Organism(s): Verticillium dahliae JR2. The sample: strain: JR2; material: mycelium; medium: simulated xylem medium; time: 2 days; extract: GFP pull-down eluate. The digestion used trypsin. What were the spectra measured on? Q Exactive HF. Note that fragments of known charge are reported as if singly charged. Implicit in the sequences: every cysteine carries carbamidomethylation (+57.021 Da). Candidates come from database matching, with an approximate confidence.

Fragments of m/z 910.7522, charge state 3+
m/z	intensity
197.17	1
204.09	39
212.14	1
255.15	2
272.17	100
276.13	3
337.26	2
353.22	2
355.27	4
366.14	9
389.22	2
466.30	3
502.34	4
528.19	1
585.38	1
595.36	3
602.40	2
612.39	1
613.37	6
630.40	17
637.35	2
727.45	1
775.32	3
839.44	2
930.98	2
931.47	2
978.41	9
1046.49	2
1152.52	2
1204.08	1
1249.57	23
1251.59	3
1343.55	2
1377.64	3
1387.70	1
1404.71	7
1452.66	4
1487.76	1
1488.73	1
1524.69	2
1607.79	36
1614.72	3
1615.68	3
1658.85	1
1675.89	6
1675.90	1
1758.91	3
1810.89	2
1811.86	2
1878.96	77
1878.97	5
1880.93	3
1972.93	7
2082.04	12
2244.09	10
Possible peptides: {"KLIFQPPSN(+1054.37)YTDPR": "90%"}
Modified residues: an N-glycan of composition HexNAc2Hex4 on N9 | Mass error: -3.0 ppm | Precursor neutral mass: 2729.235 Da
Peak assignments:
y2+ 272.17
Y1+ 1878.96
ox HexNAc 204.09
b5+ 630.40
Y2+ 2082.04
Y3+ 2244.09
ox HexHexNAc 366.14
b12+ 1404.71
Y0+ 1675.89
b5-NH3+ 613.37
b4+ 502.34
b3+ 355.27
internal FQ 276.13
internal IFQ 389.22
y2-NH3+ 255.15
y9+ 1046.49
a5+ 602.40
b3-H2O+ 337.26
b6+ 727.45
b5-H2O+ 612.39
ox Hex2HexNAc 528.19
b12-NH3+ 1387.70